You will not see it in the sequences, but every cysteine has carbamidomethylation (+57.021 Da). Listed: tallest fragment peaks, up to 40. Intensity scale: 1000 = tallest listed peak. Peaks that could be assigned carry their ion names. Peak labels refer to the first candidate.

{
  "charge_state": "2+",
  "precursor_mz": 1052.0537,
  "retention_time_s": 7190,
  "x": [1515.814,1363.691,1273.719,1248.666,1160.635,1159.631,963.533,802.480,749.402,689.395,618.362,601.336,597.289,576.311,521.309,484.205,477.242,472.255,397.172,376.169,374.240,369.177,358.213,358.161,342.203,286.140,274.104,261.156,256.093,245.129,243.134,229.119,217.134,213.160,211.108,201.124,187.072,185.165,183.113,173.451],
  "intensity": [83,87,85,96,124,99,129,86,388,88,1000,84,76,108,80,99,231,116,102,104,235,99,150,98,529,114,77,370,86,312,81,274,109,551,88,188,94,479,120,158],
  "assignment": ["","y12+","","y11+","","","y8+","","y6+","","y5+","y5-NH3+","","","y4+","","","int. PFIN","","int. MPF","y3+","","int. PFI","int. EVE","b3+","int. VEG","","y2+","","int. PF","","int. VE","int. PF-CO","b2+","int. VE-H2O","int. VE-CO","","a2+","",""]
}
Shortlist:
1) LVEVEGLDGDITIMPFINK	0.50
2) LVEVEGLDGDITIMPFLNK	0.50
I/L variants: identical fragment masses.
Precursor neutral mass: 2102.093 Da
Further peaks fit a co-eluting peptide: DASLEANQIDEILLVGGSTR, charge 2, m/z 1051.04; its peaks: b2+ 187.072, b3+ 274.104, y5+ 477.242, y6+ 576.311, y7+ 689.395, y8+ 802.480, y11+ 1159.631

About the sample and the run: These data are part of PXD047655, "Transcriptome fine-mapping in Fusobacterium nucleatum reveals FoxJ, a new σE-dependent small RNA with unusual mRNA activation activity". The sample analysed here came from Fusobacterium nucleatum subsp. nucleatum ATCC 23726. Conditions of this sample: strain: ATCC 23726; material: cells; genome: NZ_CP028109.1. Proteolysis was carried out with trypsin. Acquisition details: instrument Orbitrap Fusion, fragmentation HCD.